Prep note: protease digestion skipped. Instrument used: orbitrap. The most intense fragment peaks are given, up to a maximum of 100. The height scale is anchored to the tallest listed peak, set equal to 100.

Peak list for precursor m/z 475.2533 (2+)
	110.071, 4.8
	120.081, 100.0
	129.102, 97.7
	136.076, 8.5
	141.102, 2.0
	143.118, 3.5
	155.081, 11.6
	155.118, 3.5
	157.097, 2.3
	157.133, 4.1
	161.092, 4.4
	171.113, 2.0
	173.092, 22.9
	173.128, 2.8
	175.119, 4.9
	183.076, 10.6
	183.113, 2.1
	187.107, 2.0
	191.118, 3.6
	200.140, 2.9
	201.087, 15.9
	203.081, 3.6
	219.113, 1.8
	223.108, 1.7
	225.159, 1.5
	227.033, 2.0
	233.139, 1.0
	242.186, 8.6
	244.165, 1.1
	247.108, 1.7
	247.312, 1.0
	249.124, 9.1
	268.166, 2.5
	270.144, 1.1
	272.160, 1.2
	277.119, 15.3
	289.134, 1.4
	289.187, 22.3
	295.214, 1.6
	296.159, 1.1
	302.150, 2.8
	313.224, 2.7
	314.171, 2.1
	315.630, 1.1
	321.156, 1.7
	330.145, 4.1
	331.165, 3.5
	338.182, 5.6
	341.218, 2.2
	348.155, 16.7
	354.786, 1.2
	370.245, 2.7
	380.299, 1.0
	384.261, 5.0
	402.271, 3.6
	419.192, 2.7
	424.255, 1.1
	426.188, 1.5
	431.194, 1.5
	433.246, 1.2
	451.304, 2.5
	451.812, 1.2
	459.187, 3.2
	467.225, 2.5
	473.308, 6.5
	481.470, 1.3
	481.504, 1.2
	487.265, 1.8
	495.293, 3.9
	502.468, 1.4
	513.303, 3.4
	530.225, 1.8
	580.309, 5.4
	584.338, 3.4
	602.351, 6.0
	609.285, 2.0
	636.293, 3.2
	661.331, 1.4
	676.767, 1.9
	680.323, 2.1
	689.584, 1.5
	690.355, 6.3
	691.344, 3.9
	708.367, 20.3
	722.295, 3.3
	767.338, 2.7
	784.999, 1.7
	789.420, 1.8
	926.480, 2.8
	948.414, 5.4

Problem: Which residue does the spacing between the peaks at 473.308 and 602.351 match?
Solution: Spacing 129.043 -> glutamate (E), residue mass 129.043.

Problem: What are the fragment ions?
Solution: 120.081 -> Imm-F, 173.092 -> a2+, 289.187 -> y3+, 348.155 -> b3+, 201.087 -> b2+, 277.119 -> internal-FE, 183.076 -> b2-H2O+, 249.124 -> internal-FE-CO, 242.186 -> internal-IK, 473.308 -> y5+, 602.351 -> y6+, 384.261 -> y4-H2O+, 161.092 -> y2+, 330.145 -> b3-H2O+, 402.271 -> y4+, 191.118 -> internal-AF-CO, 584.338 -> y6-H2O+, 459.187 -> b4-H2O+, 200.140 -> internal-KA, 419.192 -> internal-AFEA, 313.224 -> internal-AIK, 314.171 -> internal-EAI, 219.113 -> internal-AF, 530.225 -> b5-H2O+, 789.420 -> b7+, 272.160 -> y3-NH3+, 296.159 -> internal-EAI-H2O

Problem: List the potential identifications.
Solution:
#1 EAFEAIKAA [almost certain]

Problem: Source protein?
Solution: Large ribosomal subunit protein mL63 (MRPL57, Q9BQC6), residues 69 to 77.